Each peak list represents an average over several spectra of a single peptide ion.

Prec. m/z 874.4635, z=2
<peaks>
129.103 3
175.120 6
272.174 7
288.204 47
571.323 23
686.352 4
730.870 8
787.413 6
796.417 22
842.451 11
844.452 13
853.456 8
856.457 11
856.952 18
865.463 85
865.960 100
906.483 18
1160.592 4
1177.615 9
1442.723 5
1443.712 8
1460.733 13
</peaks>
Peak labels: y1 (175.120); y2 (288.204); y5 (571.323); y6 (686.352); b13++ (730.870); b14++ (787.413); y7 (842.451); precursor-H2O++ (865.463); precursor-NH3++ (865.960); b8 (906.483); b10-NH3 (1160.592); b10 (1177.615); b13-H2O (1442.723); b13-NH3 (1443.712); b13 (1460.733)
Best match: NLPRPNVDRDAPDIR (prob. 90%)
Modified residues: none | Molecular formula: C73H122N26O24 | Calculated monoisotopic mass: 1746.9125 Da | Species: Escherichia coli | Order taken from the database: N1-D8, A11-D13

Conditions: Sample origin: Escherichia coli. These are HCD spectra.